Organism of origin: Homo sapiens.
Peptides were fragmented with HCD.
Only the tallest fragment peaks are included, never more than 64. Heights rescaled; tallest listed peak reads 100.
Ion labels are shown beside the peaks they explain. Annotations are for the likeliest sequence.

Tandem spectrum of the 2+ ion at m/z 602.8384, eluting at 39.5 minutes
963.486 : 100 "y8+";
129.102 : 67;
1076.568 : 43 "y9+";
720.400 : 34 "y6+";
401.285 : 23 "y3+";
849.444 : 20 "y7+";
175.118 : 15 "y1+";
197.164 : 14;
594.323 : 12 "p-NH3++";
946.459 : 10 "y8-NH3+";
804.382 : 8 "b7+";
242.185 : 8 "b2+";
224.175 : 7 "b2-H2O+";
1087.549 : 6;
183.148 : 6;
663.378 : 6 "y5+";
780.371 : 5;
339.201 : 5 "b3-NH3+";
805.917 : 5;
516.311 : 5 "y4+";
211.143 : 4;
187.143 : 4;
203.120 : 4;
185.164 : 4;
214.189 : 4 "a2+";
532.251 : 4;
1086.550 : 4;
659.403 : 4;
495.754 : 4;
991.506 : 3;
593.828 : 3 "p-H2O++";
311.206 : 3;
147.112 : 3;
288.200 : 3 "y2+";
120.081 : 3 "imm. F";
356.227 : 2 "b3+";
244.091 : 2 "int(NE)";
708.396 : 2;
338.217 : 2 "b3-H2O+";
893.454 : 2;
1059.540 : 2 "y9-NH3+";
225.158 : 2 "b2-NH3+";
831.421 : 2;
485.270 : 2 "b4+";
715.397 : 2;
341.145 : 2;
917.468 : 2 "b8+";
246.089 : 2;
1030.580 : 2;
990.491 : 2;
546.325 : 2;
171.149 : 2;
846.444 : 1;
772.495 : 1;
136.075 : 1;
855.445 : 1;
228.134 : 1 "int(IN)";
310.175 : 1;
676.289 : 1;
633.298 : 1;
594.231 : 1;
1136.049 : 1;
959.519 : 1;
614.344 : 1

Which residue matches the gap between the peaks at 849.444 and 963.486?
Gap: 114.042 | Match: asparagine (N) | Residue mass: 114.043

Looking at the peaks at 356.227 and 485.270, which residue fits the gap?
Observed difference: 129.043. Matching residue: glutamate (E). Residue mass: 129.043.

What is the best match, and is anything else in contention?
- KINEGFDLLR | high

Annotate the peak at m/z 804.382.
That's b7+ at m/z 804.382, in other words the first 7 residues (KINEGFD), charge 1+.

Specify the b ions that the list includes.
b2, b3, b4, b7 and b8.